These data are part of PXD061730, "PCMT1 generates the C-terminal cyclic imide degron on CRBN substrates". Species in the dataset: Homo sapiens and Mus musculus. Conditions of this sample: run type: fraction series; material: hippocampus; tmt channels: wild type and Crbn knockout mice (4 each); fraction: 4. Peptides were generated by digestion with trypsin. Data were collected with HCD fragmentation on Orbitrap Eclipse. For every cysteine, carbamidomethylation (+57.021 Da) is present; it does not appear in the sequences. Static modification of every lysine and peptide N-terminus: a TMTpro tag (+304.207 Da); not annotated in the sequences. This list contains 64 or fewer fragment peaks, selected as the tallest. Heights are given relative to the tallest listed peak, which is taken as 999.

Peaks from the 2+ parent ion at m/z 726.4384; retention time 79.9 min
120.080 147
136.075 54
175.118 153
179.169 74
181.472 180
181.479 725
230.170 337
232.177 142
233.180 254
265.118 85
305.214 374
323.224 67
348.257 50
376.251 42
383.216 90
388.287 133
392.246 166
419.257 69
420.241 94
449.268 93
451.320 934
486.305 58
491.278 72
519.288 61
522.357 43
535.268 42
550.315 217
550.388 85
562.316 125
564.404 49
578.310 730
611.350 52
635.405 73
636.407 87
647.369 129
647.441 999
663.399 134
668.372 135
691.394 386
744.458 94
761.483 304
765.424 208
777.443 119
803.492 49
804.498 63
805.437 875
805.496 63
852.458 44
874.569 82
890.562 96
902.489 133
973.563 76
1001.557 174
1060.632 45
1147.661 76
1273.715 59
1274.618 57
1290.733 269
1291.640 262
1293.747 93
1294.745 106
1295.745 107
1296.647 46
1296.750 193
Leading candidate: SGEINPVK - very high
Mods: only the fixed ones; Elemental formula: C52[13C]14H112N12[15N]4O19; Monoisotopic mass: 1450.8641 Da; Backbone bonds with an ion: 7 of 7; Precursor neutral mass: 1450.862 Da
Assigned peaks: y3 = 647.44; y1 = 451.32; b5 = 805.44; b3 = 578.31; b4 = 691.39; intact tag = 305.21; y4 = 761.48; a3 = 550.32; b7 = 1001.56; b1 = 392.25; a4 = 663.40; b6 = 902.49; a5 = 777.44; y4-NH3 = 744.46; b2 = 449.27; y2 = 550.39; y5 = 874.57; a7 = 973.56; y7 = 1060.63